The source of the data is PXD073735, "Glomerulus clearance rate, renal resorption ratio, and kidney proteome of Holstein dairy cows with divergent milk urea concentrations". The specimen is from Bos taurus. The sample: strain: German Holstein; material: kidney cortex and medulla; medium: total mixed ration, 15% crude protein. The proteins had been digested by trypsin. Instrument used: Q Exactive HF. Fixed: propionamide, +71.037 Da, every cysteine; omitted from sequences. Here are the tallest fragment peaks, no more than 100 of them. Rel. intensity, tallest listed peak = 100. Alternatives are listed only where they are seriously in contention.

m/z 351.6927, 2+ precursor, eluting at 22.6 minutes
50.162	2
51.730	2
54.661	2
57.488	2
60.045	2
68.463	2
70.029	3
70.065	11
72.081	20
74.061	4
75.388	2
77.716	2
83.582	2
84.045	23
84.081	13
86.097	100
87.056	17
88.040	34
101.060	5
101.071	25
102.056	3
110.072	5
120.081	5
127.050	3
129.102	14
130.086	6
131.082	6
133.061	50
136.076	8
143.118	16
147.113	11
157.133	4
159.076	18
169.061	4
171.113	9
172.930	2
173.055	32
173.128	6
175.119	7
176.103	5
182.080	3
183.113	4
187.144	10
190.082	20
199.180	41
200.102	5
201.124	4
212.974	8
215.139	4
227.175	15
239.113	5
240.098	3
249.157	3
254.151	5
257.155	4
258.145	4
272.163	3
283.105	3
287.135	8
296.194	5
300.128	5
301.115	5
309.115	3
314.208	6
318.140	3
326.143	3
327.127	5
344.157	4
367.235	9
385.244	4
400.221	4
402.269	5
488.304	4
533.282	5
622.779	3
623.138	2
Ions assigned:
60.05	imm(S)
84.05	imm(Q-NH3)
86.10	imm(L/I)
87.06	imm(N)
101.07	imm(Q)
131.08	internal SA-CO
133.06	y1
159.08	internal SA
173.06	y2-NH3
173.13	internal LS-CO
183.11	internal LS-H2O
190.08	y2
199.18	a2
200.10	internal AQ
201.12	internal LS
227.18	b2
287.14	internal SAQ
296.19	b3-H2O
300.13	y3-H2O
301.12	y3-NH3
314.21	b3
318.14	y3
344.16	internal SAQG
367.24	b4-H2O
385.24	b4
400.22	internal LSAQ
Leading candidate: LLSAQGN
Assignment confidence: 70%
Could also be: LISAQGN (confidence 30%)
These differ only by I and L, which have the same mass.